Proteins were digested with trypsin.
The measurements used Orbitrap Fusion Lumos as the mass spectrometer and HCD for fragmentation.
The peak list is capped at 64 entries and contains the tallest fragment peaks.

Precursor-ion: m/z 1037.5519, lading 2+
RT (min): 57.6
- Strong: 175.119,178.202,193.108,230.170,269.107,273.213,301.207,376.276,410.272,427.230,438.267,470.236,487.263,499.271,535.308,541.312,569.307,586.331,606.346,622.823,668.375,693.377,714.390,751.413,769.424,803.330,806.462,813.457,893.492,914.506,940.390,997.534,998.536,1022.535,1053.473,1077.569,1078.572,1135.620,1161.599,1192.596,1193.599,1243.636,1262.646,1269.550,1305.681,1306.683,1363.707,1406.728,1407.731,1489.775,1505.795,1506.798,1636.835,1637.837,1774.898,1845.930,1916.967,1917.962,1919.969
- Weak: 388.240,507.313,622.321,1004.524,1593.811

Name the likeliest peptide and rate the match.
* [+229.1629]-AHMVTLDYTVQVPGTGR	0.99

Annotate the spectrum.
intact tag = 230.17, b2 = 438.27, y10 isotope = 1078.57, y10 = 1077.57, b3 = 569.31, b1 = 301.21, y5 = 487.26, b4 = 668.38, a2 = 410.27, b7 isotope = 998.54, a1 = 273.21, b7 = 997.53, y13 = 1406.73, y5-NH3 = 470.24, y14 = 1505.80, a3 = 541.31, y11 = 1192.60, b5 = 769.42, internal HM = 269.11, b9-H2O = 1243.64, y6 = 586.33, y9 = 914.51, y1 = 175.12, y7 = 714.39, y15 = 1636.84, y8 = 813.46, y12 = 1305.68, b5-H2O = 751.41, b9-H2O^2 = 622.32

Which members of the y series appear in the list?
y1, y5, y6, y7, y8, y9, y10, y11, y12, y13, y14 and y15.

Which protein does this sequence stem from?
Glycine N-methyltransferase (Gnmt, Q9QXF8), residues 214 to 230.

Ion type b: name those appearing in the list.
b1, b2, b3, b4, b5 and b7.